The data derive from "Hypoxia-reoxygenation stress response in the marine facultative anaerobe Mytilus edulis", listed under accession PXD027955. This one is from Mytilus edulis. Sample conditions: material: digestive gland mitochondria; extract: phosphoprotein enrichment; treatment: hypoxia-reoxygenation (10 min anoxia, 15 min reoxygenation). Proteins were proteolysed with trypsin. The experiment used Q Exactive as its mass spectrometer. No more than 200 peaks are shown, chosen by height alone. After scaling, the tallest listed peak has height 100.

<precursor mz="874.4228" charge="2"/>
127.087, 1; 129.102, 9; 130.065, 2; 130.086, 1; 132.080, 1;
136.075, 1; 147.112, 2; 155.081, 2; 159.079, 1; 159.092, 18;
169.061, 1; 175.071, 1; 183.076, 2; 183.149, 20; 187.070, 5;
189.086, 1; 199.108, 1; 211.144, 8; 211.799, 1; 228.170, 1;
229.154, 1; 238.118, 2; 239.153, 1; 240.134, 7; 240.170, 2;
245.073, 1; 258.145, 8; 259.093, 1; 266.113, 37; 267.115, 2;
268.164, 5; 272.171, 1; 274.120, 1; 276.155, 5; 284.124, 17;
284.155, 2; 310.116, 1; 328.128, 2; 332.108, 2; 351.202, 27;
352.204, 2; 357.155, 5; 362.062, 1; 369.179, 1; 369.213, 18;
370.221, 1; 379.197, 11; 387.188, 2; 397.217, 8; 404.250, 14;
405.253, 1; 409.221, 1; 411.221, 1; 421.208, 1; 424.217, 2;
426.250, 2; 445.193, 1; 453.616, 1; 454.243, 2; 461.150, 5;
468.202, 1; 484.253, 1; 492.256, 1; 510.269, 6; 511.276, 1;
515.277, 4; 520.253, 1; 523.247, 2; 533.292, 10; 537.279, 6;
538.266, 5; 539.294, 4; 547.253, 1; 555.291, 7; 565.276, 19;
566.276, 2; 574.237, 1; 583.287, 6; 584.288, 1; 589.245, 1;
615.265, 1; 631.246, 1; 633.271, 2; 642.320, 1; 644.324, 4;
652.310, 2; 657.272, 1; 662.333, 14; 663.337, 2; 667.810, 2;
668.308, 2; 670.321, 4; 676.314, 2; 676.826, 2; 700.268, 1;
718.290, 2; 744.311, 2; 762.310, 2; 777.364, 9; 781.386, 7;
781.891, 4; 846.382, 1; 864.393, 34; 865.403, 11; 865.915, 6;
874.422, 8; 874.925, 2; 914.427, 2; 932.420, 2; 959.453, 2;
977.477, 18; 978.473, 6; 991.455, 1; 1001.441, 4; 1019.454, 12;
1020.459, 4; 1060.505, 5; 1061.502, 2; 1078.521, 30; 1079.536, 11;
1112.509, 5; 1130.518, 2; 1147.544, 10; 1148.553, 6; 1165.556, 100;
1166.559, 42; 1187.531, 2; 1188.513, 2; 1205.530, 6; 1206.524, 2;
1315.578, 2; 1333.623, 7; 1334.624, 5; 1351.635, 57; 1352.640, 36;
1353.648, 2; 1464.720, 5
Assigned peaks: int GP-CO = 127.087; y1-H2O = 129.102; y1-NH3 = 130.086; y1 = 147.112; int GP = 155.081; Imm-W = 159.092; b2-H2O = 169.061; int PL-CO = 183.149; b2 = 187.070; int ST = 189.086; int PL = 211.144; y2-H2O = 258.145; int EE = 259.093; b3-H2O = 266.113; b3-H2O+i = 267.115; int GPL = 268.164; int WS = 274.120; y2 = 276.155; b3 = 284.124; int SDE = 332.108; int EEK-H2O = 369.179; b4-H2O = 379.197; int EEK = 387.188; y3 = 404.250; y3+i = 405.253; int LSDE = 445.193; int GPLW = 454.243; int SDEE = 461.150; int PLWS = 484.253; y4-H2O = 515.277; y4 = 533.292; a5 = 555.291; b5-H2O = 565.276; b5-H2O+i = 566.276; b5 = 583.287; b5+i = 584.288; a6 = 642.320; y5-H2O = 644.324; b6-H2O = 652.310; y5 = 662.333; y5+i = 663.337; y11-NH3^2 = 667.810; y11-NH3^2+i = 668.308; b6 = 670.321; y6 = 777.364; y13^2 = 781.386; y13^2+i = 781.891; y7-H2O = 846.382; y7 = 864.393; y7+i = 865.403; precursor-NH3^2 = 865.915; precursor^2 = 874.422; precursor^2+i = 874.925; y8 = 977.477; y8+i = 978.473; y9-H2O = 1060.505; y9-H2O+i = 1061.502; y9 = 1078.521; y10-H2O = 1147.544; y10-H2O+i = 1148.553; y10 = 1165.556; y10+i = 1166.559; y11-H2O = 1333.623; y11-H2O+i = 1334.624; y11 = 1351.635; y11+i = 1352.640; y11+2i = 1353.648; y12 = 1464.720
Proposed peptide: EGPLWSTLSDEEKEK
Confidence in the match: almost certain
Calculated mass: 1746.8312 Da
Precursor error: -0.1 ppm
Bonds covered: 13 of 14
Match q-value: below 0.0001
Species: Mytilus edulis
Neutral mass: 1746.831 Da
Residues whose order the peaks leave open: E1-G2